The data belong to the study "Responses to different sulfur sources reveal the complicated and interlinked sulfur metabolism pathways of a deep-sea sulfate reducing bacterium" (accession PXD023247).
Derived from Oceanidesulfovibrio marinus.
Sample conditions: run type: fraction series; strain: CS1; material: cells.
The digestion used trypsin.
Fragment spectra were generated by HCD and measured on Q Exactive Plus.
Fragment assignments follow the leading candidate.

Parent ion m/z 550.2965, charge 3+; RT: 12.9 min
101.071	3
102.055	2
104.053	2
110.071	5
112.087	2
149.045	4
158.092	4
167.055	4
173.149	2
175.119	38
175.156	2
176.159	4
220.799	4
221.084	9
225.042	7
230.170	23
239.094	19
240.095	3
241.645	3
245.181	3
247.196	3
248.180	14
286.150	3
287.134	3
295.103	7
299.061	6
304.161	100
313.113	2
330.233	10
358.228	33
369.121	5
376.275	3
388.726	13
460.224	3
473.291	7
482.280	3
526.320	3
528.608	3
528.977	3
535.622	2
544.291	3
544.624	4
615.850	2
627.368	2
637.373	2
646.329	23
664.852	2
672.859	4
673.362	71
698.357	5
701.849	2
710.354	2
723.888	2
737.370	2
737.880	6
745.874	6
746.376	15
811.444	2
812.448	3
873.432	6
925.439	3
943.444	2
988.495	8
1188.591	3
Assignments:
- imm. Q, 101.071
- imm. E, 102.055
- imm. M, 104.053
- imm. R-NH3, 112.087
- y1-NH3, 158.092
- y1, 175.119
- cleaved tag, 230.170
- y2-H2O, 286.150
- y2-NH3, 287.134
- y2, 304.161
- a1, 330.233
- b1, 358.228
- y4++, 388.726
- internal DK[TMT6plex], 473.291
- b3, 526.320
- precursor-H2O+++, 544.291
- precursor-NH3+++, 544.624
- b7++, 615.850
- b4, 627.368
- y9++, 646.329
- b8-NH3++, 664.852
- b8++, 673.362
- b9++, 737.880
- b6, 873.432
Assignment: [TMT6plex]-QPATMDK[TMT6plex]DER
Certainty: 99%
Precursor error: +1.3 ppm
Matched intensity: 67%
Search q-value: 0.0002
Neutral mass: 1647.868 Da
Residues the ladder does not order: P2-A3, M5-D6